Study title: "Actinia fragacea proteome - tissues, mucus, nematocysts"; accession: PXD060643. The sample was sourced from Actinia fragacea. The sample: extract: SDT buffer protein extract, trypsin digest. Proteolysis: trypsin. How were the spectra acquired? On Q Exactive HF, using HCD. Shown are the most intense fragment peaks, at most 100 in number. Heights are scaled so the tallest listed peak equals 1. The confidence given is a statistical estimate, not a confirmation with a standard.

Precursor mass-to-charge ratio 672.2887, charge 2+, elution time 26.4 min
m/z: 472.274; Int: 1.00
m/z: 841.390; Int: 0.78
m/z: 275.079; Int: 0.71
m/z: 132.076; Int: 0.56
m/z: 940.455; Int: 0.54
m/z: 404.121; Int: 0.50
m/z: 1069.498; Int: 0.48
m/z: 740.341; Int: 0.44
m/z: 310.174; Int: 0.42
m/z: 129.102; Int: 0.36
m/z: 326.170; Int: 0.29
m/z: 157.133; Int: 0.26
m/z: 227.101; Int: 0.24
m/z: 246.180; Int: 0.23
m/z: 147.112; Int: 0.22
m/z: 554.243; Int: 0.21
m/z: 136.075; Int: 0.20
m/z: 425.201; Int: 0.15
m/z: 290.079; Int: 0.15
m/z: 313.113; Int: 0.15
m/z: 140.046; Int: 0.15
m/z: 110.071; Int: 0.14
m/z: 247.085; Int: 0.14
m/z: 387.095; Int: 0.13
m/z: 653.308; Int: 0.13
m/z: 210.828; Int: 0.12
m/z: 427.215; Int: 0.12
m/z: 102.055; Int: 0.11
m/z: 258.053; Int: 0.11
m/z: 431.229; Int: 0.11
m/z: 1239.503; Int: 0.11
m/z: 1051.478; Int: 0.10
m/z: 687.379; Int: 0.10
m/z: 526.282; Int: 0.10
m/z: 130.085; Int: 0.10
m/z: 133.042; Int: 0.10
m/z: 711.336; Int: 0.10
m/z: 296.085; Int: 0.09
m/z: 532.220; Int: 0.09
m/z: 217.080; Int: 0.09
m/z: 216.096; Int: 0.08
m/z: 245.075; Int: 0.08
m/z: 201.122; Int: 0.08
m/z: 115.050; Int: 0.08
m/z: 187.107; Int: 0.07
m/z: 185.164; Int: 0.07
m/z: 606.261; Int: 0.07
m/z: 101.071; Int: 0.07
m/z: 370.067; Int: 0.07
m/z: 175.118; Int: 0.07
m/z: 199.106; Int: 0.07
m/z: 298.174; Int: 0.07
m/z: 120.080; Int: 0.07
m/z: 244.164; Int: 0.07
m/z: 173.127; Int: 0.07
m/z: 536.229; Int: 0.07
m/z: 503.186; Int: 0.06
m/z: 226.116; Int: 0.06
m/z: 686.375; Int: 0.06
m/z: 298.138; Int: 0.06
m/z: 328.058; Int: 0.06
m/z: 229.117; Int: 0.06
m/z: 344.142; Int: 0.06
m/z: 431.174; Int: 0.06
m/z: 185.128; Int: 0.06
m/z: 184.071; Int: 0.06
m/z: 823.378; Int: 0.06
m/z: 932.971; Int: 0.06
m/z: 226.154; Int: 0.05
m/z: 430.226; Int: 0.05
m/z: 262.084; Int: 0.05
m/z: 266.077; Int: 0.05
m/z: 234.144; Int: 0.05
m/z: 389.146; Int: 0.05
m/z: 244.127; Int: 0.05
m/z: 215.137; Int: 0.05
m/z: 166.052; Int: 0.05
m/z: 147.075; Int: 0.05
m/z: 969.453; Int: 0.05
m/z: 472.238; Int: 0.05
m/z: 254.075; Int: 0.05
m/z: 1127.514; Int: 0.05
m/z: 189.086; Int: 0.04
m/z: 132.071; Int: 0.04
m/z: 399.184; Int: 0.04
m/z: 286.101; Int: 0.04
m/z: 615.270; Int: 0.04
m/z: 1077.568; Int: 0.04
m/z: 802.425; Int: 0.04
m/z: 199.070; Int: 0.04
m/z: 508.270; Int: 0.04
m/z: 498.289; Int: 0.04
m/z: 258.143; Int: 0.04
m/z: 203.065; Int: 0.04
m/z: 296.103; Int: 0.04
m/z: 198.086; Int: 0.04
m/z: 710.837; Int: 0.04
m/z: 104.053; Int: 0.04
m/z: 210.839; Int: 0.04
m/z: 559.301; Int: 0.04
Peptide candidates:
* NC[+57.0215]EVTSVEDYK [high, 99%]
Mods: carbamidomethylation on C2 | Elemental formula: C55H86N14O23S | Monoisotopic mass: 1342.5711 Da | Precursor mass error: -6.1 ppm | Share of listed intensity explained: 52% | Observed mass: 1342.563 Da | Specificity: one end was not made by the enzyme
Fragment assignments: 102.06 (Imm-E), 129.10 (y1-H2O), 130.09 (y1-NH3), 133.04 (Imm-C(cam)), 136.08 (Imm-Y), 147.11 (y1), 173.13 (int VT-CO), 187.11 (int SV), 189.09 (int TS), 201.12 (int VT), 217.08 (int ED-CO), 229.12 (int EV), 245.08 (int ED), 247.09 (a2), 258.05 (b2-NH3), 262.08 (int C[+57.0215]E-CO), 275.08 (b2), 290.08 (int C[+57.0215]E), 310.17 (y2), 344.14 (int VED), 387.10 (b3-NH3), 389.15 (int C[+57.0215]EV), 404.12 (b3), 425.20 (y3), 431.17 (int SVED), 503.19 (b4), 536.23 (y4-H2O), 554.24 (y4), 606.26 (y10-H2O^2), 615.27 (y10^2), 653.31 (y5), 740.34 (y6), 823.38 (y7-H2O), 841.39 (y7), 940.46 (y8), 1069.50 (y9)